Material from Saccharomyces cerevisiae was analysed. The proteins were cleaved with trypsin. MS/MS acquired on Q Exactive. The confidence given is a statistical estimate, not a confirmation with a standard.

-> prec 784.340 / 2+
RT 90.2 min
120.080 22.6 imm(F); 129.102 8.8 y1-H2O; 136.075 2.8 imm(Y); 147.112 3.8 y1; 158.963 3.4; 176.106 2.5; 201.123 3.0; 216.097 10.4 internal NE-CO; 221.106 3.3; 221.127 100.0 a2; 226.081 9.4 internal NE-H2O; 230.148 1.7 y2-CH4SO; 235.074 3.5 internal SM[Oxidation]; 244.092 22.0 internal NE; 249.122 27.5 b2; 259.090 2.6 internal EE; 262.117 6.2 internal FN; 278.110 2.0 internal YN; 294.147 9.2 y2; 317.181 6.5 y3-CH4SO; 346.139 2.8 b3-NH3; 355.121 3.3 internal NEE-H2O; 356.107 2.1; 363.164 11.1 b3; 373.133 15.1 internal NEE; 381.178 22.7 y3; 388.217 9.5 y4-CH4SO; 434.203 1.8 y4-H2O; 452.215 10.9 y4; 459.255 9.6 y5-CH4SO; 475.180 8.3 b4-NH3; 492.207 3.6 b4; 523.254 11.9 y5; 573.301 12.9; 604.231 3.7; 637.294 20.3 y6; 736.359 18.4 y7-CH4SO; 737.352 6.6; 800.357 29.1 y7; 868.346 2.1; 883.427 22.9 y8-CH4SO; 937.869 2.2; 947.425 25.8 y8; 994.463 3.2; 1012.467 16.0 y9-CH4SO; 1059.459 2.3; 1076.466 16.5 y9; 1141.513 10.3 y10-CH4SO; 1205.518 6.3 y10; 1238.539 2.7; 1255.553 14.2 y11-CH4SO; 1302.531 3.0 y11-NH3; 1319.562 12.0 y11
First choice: TFNEEFYNAASM[Oxidation]K [secure, 99%]
PTMs: oxidation on M12
Theoretical neutral mass: 1566.6661 Da
Matched intensity: 92%
Bonds covered: 11 of 12
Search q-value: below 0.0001
From protein: Protein ECM21 (ECM21, P38167)
Location: 362-374
Species: Saccharomyces cerevisiae
Measured neutral mass: 1566.665 Da